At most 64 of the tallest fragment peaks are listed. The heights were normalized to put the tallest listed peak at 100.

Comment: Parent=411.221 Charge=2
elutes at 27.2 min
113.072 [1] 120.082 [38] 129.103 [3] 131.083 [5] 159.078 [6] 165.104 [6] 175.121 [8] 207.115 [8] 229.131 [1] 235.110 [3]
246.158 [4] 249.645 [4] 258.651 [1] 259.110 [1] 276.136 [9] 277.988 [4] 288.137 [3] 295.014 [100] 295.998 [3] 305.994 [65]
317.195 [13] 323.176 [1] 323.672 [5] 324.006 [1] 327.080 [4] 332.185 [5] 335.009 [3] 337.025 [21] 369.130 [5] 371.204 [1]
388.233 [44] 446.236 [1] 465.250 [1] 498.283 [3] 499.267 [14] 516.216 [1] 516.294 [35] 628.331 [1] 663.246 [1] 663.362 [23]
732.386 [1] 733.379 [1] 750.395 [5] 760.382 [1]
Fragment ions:
120.08 imm(F)
131.08 a2
159.08 b2
175.12 y1
207.12 int(SF-CO)
229.13 y2-NH3
235.11 int(SF)
246.16 y2
258.65 y5^2
276.14 int(FQ)
288.14 b3-H2O
317.20 y3
323.67 y6-NH3^2
332.19 y6^2
371.20 y4-NH3
388.23 y4
499.27 y5-NH3
516.29 y5
663.36 y6
732.39 y7-H2O
750.40 y7
ID: ASFQAAAR
Estimated confidence: almost certain
Modifications: none
Elemental formula: C35H56N12O11
Calculated mass: 820.4192 Da
Matched intensity: 50%
Bond coverage: 7 of 7
Protein: H2.0-like homeobox protein (HLX, Q14774)
Residues: 83-90
Species: Homo sapiens

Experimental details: Origin (species): Homo sapiens. Fragmented by HCD.